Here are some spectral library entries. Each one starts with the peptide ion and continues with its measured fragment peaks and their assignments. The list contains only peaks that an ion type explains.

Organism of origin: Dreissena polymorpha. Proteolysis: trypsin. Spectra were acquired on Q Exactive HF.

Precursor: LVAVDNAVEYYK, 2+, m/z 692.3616
129.102 17 y1-H2O
130.086 3 y1-NH3
136.076 10 Imm-Y
143.118 20 internal VA-CO
147.113 8 y1
171.113 12 internal VA
185.165 100 a2
213.159 63 b2
229.119 3 internal VE
230.077 3 internal DN
284.197 25 b3
285.155 4 internal NAV
293.113 3 internal EY
301.114 8 internal DNA
310.176 10 y2
392.183 2 internal VEY
400.181 8 internal AVDN
473.240 15 y3
584.271 6 y4-H2O
602.282 16 y4
701.352 9 y5
772.385 6 y6
886.424 12 y7
1001.458 22 y8
1100.521 11 y9
1171.563 31 y10
Probability: 99%

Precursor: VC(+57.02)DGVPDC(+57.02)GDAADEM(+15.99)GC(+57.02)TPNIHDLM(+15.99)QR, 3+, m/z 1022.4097
232.111 13 a2
260.106 54 b2
272.124 38 internal DGV
303.177 11 y2
333.086 85 internal C(+57.02)DG
373.117 18 internal PDC(+57.02)
375.132 28 b3
386.214 12 y3-CH4SO
404.161 53 a4
432.154 100 b4
450.212 12 y3
499.298 22 y4-CH4SO
503.229 51 a5
531.225 18 b5
545.166 35 internal PDC(+57.02)GD
563.297 32 y4
614.326 21 y5-CH4SO
616.204 11 internal PDC(+57.02)GDA
678.325 25 y5
751.387 26 y6-CH4SO
815.386 40 y6
1075.566 48 y9-CH4SO
1139.560 57 y9
1236.011 39 y22-CH4SO++
1240.614 12 y10
1268.011 24 y22++
1393.658 14 y12-CH4SO
1457.658 14 y12
1669.739 11 y14-CH4SO
1670.743 13 y14-CH4SO 13C
Probability: 99%